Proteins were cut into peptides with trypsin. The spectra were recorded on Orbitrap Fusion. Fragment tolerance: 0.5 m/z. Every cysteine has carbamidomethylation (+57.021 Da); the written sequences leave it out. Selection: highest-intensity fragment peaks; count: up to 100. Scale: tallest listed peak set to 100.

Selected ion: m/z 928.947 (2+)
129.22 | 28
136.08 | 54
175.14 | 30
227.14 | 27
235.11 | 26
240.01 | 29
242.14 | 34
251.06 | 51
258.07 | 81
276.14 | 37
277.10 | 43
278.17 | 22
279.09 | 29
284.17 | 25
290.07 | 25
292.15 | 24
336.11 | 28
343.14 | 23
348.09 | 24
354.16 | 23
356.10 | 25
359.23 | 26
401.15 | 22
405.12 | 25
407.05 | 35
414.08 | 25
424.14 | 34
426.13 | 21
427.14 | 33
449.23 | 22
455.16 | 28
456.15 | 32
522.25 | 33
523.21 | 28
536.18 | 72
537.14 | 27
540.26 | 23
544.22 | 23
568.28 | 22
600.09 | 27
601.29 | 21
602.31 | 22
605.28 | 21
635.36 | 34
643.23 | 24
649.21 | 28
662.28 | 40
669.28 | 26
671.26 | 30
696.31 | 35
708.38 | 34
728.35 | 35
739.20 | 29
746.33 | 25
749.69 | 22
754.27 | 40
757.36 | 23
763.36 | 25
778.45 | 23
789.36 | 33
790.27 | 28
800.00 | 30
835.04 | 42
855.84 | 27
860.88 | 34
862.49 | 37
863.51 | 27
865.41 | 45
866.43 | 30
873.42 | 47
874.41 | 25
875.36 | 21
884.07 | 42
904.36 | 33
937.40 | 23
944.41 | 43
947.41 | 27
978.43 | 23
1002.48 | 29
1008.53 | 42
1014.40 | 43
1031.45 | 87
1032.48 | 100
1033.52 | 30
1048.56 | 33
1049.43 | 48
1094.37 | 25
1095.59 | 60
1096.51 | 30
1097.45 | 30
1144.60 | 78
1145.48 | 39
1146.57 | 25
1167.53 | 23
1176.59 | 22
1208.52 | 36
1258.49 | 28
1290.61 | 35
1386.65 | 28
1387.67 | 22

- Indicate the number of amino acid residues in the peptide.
  Residues: 15.

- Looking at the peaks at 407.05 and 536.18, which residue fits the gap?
  The separation is 129.13, consistent with glutamate (E) at residue mass 129.04.

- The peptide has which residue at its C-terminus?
  R, that is, arginine.

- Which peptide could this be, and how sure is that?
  {"DYQELLSAQM(+15.99)SWITR": "near certain"}

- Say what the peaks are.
  136.08 is imm(Y) | 175.14 is y1 | 251.06 is a2 | 276.14 is y2 | 279.09 is b2 | 407.05 is b3 | 536.18 is b4 | 537.14 is b4 iso1 | 649.21 is b5 | 662.28 is y5 | 937.40 is y7 | 1008.53 is y8 | 1048.56 is b9 | 1095.59 is y9 | 1096.51 is y9 iso1 | 1208.52 is y10

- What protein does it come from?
  4-hydroxybenzoate brominase (decarboxylating) (Tery_3826, Q10Y04), residues 229 to 243.